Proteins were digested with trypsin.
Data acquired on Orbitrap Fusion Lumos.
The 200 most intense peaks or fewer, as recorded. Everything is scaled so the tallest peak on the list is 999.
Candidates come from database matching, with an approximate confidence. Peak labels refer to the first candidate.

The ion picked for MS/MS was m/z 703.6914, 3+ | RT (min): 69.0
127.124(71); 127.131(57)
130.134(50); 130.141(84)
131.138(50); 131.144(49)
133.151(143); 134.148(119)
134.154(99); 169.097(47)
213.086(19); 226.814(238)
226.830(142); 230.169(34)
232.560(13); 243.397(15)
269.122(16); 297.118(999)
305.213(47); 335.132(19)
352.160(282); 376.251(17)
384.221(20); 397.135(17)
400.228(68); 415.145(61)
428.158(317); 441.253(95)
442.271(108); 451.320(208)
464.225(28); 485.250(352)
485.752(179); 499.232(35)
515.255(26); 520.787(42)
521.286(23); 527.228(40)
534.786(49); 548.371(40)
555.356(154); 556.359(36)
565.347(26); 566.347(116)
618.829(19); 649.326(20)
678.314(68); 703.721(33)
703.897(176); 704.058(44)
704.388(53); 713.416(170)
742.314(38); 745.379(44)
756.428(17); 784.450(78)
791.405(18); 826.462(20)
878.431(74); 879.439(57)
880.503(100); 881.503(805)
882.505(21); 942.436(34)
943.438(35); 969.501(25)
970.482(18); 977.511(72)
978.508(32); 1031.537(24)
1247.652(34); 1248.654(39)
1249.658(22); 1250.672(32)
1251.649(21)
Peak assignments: 464.225 -> y4; 742.314 -> y6 +YD; 942.436 -> y8 +SI; 442.271 -> b1 +[TMTpro]-H; 555.356 -> b2 +L; 384.221 -> b4²⁺ +PD; 969.501 -> b6 +SD; 485.250 -> b6²⁺; 534.786 -> b7²⁺ +V; 400.228 -> y4-CH4SO; 515.255 -> y5-CH4SO; 678.314 -> y6-CH4SO; 791.405 -> y7-CH4SO; 878.431 -> y8-CH4SO; 618.829 -> b9-H2O²⁺; 305.213 -> cleaved tag; 127.124 -> reporter; 127.131 -> reporter; 130.134 -> reporter; 130.141 -> reporter; 131.138 -> reporter; 131.144 -> reporter; 133.151 -> reporter; 134.148 -> reporter; 134.154 -> reporter; 485.752 -> b6²⁺ 13C; 556.359 -> b2 13C; 879.439 -> y8-CH4SO 13C; 943.438 -> y8 13C
Peptide: [TMTpro]-HLPDSDVVSIYDAAM[Oxidation]R, probability 99%
Modified residues: a TMTpro tag on the N-terminus and oxidation on M15; Calculated monoisotopic mass: 2108.0533 Da; Precursor mass error: -0.4 ppm; Share of listed intensity explained: 31%; Cleavages seen: 8 of 15; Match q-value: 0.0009; Measured neutral mass: 2108.052 Da; Order not fixed by the main ion series: P3-D4, S5-D6, S9-I10, Y11-D12, A13-R16